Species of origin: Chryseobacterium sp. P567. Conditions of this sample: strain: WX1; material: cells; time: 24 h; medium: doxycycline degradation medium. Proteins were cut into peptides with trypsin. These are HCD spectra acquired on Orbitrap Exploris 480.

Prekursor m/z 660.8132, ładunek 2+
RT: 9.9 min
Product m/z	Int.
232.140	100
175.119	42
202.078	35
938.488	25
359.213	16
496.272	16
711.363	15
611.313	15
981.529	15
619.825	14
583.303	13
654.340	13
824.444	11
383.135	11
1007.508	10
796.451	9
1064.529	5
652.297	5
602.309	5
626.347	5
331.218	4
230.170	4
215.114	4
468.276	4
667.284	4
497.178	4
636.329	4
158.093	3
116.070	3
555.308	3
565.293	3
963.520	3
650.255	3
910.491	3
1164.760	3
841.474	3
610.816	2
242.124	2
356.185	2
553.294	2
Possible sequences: {"(tmt)-EHSAGLNC(triox)GR": 0.90}
Modifications: a TMT 6/10/11-plex tag on the N-terminus and trioxidation on C8
Formula: C48[13C]4H86N17[15N]O20S
Matched intensity: 74%
Bond coverage: 9 of 9
From protein: Malate synthase (aceB, A0AAD0YVL5)
Residues: 261-270
Measured neutral mass: 1319.612 Da
Order taken from the database: none
Peak annotations: 158.093 = y1-NH3+, 175.119 = y1+, 215.114 = y2-NH3+, 230.170 = cleaved tag, 232.140 = y2+, 331.218 = a1+, 356.185 = b5++, 359.213 = b1+, 383.135 = y3+, 468.276 = a2+, 496.272 = b2+, 497.178 = y4+, 555.308 = a3+, 565.293 = b3-H2O+, 583.303 = b3+, 626.347 = a4+, 636.329 = b4-H2O+, 650.255 = y6-NH3+, 652.297 = prec-NH3++, 654.340 = b4+, 667.284 = y6+, 711.363 = b5+, 796.451 = a6+, 824.444 = b6+, 910.491 = a7+, 938.488 = b7+